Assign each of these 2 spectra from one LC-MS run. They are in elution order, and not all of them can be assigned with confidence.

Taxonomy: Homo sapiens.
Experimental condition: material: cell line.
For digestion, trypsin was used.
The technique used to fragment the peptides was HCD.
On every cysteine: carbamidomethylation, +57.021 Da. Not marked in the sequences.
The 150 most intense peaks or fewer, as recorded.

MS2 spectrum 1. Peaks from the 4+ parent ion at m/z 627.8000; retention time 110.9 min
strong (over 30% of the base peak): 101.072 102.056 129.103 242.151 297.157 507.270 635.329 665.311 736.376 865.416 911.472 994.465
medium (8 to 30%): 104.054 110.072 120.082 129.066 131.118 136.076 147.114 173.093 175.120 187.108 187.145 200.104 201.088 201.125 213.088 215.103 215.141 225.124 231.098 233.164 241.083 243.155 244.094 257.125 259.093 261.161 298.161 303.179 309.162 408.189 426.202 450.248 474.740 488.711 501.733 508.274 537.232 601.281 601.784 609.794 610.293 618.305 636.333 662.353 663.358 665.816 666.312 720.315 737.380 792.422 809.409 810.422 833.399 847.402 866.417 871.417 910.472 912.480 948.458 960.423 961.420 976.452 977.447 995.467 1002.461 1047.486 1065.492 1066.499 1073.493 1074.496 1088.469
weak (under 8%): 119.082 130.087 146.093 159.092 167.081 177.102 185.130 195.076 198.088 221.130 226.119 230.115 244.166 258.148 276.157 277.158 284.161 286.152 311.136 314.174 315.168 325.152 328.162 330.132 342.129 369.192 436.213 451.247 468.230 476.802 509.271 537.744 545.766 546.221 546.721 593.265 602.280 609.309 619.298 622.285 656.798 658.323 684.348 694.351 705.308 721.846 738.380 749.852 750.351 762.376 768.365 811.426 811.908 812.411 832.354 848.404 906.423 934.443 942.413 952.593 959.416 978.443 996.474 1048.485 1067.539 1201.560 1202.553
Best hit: LQEDKEQMAQQLAEETQGFQR picked at isotope +1
Estimated probability: 0.65
Close rivals: LQEDKEQMAQQ[Deamidated]LAEETQGFQR [0.25]
What each peak is for the leading candidate: [(101.072, "Imm-Q"), (102.056, "Imm-E"), (104.054, "Imm-M"), (120.082, "Imm-F"), (173.093, "internal AE-CO"), (175.120, "y(1)"), (185.130, "internal LA"), (200.104, "internal AQ"), (201.088, "internal AE"), (213.088, "internal ET-H2O"), (225.124, "b(2)-NH3"), (230.115, "internal TQ"), (231.098, "internal ET"), (241.083, "internal EE-H2O"), (242.151, "b(2)"), (243.155, "b(2) 13C"), (257.125, "internal QQ"), (258.148, "internal KE"), (259.093, "internal EE"), (286.152, "y(2)-NH3"), (303.179, "y(2)"), (314.174, "internal LAE"), (328.162, "internal AQQ"), (330.132, "internal AEE"), (436.213, "b(7)++"), (450.248, "y(3)"), (451.247, "y(3) 13C"), (501.733, "b(8)++"), (507.270, "y(4)"), (508.274, "y(4) 13C"), (601.281, "b(10)++"), (601.784, "b(10)++ 13C"), (618.305, "y(5)-NH3"), (635.329, "y(5)"), (636.333, "y(5) 13C"), (656.798, "b(11)-NH3++"), (665.311, "b(11)++"), (665.816, "b(11)++ 13C"), (666.312, "b(11)++ 13C2"), (721.846, "b(12)++"), (736.376, "y(6)"), (737.380, "y(6) 13C"), (738.380, "y(6) 13C2"), (847.402, "y(7)-H2O"), (848.404, "y(7)-H2O 13C"), (865.416, "y(7)"), (866.417, "y(7) 13C"), (871.417, "b(7)"), (976.452, "y(8)-H2O"), (977.447, "y(8)-H2O 13C"), (978.443, "y(8)-H2O 13C2"), (994.465, "y(8)"), (995.467, "y(8) 13C"), (996.474, "y(8) 13C2"), (1002.461, "b(8)"), (1047.486, "y(9)-H2O"), (1048.485, "y(9)-H2O 13C"), (1065.492, "y(9)"), (1066.499, "y(9) 13C"), (1073.493, "b(9)"), (1074.496, "b(9) 13C"), (1201.560, "b(10)"), (1202.553, "b(10) 13C")]

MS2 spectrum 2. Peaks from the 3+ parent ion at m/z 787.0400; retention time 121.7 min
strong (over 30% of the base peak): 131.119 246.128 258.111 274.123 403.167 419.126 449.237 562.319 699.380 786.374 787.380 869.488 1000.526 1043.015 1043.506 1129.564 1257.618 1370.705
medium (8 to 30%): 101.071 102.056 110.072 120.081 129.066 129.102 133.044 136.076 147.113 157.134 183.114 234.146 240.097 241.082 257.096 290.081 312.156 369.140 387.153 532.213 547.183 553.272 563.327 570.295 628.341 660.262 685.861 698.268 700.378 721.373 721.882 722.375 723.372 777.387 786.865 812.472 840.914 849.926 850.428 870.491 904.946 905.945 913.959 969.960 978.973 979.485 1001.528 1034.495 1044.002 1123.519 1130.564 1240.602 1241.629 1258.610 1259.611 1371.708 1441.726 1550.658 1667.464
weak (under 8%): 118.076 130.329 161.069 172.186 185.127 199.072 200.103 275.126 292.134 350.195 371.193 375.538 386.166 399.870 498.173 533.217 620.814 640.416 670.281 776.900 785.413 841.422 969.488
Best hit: ICEEQEQALQEMGLHLSQSK picked at isotope +1
Estimated probability: 0.80
Close rivals: ICEEQ[Deamidated]EQALQEMGLHLSQSK [0.10]
What each peak is for the leading candidate: [(101.071, "Imm-Q"), (102.056, "Imm-E"), (110.072, "Imm-H"), (129.102, "y(1)-H2O"), (133.044, "Imm-C(cam)"), (147.113, "y(1)"), (157.134, "internal AL-CO"), (185.127, "internal AL"), (200.103, "internal QA"), (234.146, "y(2)"), (240.097, "internal EQ-H2O"), (246.128, "a(2)"), (258.111, "internal EQ"), (274.123, "b(2)"), (275.126, "b(2) 13C"), (290.081, "internal CE"), (350.195, "y(6)++"), (369.140, "internal EEQ-H2O"), (371.193, "internal LQE"), (386.166, "internal QEQ"), (387.153, "internal EEQ"), (403.167, "b(3)"), (419.126, "internal CEE"), (449.237, "y(4)"), (532.213, "b(4)"), (533.217, "b(4) 13C"), (547.183, "internal CEEQ"), (562.319, "y(5)"), (563.327, "y(5) 13C"), (620.814, "y(11)-NH3++"), (660.262, "b(5)"), (685.861, "y(12)++"), (699.380, "y(6)"), (700.378, "y(6) 13C"), (721.373, "y(13)++"), (776.900, "y(14)-NH3++"), (785.413, "y(14)++"), (812.472, "y(7)"), (840.914, "y(15)-H2O++"), (841.422, "y(15)-H2O++ 13C"), (849.926, "y(15)++"), (850.428, "y(15)++ 13C"), (869.488, "y(8)"), (870.491, "y(8) 13C"), (904.946, "y(16)-H2O++"), (913.959, "y(16)++"), (969.488, "y(17)-H2O++"), (969.960, "y(17)-NH3++"), (1000.526, "y(9)"), (1001.528, "y(9) 13C"), (1034.495, "y(18)-NH3++"), (1043.015, "y(18)++"), (1129.564, "y(10)"), (1130.564, "y(10) 13C"), (1240.602, "y(11)-NH3"), (1257.618, "y(11)"), (1370.705, "y(12)"), (1371.708, "y(12) 13C"), (1441.726, "y(13)")]